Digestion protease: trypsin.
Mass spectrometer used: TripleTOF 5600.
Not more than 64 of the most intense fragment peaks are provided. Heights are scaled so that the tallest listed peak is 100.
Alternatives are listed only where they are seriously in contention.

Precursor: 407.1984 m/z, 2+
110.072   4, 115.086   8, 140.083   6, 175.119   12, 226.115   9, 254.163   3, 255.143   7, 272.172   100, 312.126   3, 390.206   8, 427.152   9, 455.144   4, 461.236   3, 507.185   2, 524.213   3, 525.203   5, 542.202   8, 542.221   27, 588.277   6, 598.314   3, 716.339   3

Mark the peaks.
175.119 (y1), 272.172 (y2), 588.277 (y6), 716.339 (y7), 226.115 (b2), 542.221 (b6), 254.163 (y2-H2O), 524.213 (b6-H2O), 525.203 (b6-NH3), 255.143 (a3)

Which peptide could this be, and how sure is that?
PQGGSDPR
Confidence: 0.99